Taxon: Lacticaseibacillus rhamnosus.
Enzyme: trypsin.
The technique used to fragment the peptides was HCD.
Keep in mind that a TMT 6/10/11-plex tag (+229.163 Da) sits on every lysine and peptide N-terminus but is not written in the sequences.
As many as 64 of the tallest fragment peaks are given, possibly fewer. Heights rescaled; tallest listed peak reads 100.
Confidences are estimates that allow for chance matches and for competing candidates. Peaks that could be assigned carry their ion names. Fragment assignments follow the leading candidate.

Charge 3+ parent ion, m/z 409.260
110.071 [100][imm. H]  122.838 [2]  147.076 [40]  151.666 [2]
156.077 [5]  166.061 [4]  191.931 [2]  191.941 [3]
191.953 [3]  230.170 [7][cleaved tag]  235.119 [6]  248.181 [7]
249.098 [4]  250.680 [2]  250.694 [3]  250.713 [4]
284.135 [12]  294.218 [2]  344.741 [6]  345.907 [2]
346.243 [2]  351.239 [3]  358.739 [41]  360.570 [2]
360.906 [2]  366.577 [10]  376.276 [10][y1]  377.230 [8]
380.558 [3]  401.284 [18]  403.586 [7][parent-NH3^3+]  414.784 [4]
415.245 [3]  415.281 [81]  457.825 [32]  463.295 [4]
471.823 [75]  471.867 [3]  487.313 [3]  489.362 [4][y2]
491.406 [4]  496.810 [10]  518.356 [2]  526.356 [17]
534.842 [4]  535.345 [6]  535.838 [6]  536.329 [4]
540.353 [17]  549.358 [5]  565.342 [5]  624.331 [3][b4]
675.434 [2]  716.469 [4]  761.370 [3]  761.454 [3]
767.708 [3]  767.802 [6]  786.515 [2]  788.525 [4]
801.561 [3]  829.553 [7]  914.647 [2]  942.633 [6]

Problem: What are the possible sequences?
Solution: HAGELIK
Assignment confidence: probable, 85%